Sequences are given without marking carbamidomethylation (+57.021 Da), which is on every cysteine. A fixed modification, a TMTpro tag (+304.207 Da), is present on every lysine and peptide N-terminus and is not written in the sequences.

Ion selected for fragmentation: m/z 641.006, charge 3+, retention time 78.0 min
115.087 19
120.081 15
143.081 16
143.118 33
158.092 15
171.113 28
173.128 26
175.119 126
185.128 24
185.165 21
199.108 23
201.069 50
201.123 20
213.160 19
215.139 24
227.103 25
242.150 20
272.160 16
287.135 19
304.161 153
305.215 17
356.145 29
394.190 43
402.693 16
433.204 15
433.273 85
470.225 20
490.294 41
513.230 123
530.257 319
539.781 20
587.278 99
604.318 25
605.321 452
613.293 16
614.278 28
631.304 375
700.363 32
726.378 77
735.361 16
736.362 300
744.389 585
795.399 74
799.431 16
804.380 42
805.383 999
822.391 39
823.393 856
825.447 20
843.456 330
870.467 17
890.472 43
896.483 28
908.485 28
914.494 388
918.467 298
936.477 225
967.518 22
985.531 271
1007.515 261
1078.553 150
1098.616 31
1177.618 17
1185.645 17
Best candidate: QGDMSLAAVLTPEER, 99%
Mods: only the fixed ones
Calculated monoisotopic mass: 1919.9947 Da
Intensity explained: 93%
Backbone bonds with an ion: 14 of 14
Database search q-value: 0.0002
From protein: RCG25289 (Epm2aip1, A6I3J2)
Species: Rattus norvegicus
Neutral mass: 1919.996 Da
Explained peaks: int(AA-CO) = 115.09 | int(AA) = 143.08 | int(AV-CO) = 143.12 | y_1-NH3 = 158.09 | int(AV) = 171.11 | int(SL-CO) = 173.13 | y_1 = 175.12 | int(LA) = 185.13 | int(VL-CO) = 185.17 | int(TP) = 199.11 | int(SL) = 201.12 | int(VL) = 213.16 | int(LT) = 215.14 | int(PE) = 227.10 | int(AAV) = 242.15 | int(SLA) = 272.16 | y_2-NH3 = 287.14 | y_2 = 304.16 | whole tag = 305.22 | int(PEE) = 356.15 | y_3 = 433.20 | b_1 = 433.27 | b_2 = 490.29 | y_4-NH3 = 513.23 | y_4 = 530.26 | b_3 = 605.32 | y_5-H2O = 613.29 | y_5-NH3 = 614.28 | y_5 = 631.30 | y_6-H2O = 726.38 | b_4 = 736.36 | y_6 = 744.39 | a_5 = 795.40 | b_5-H2O = 805.38 | b_5 = 823.39 | y_7-H2O = 825.45 | y_7 = 843.46 | y_8-H2O = 896.48 | a_6 = 908.49 | y_8 = 914.49 | b_6-H2O = 918.47 | b_6 = 936.48 | y_9-H2O = 967.52 | y_9 = 985.53 | b_7 = 1007.52 | b_8 = 1078.55 | y_10 = 1098.62 | b_9 = 1177.62 | y_11 = 1185.65

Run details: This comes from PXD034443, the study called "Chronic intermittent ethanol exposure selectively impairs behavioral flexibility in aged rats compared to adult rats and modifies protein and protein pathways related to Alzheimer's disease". The sample was prepared from Rattus norvegicus. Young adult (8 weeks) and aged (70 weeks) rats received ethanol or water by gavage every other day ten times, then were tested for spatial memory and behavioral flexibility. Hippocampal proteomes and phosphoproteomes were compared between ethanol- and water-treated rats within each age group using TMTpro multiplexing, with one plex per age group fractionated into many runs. The sample: material: hippocampus; time: aged (70 weeks old at start); tmt mix: ethanol gavage and water gavage rats; fraction: 21. Digestion protease: trypsin. MS instrument: Q Exactive HF.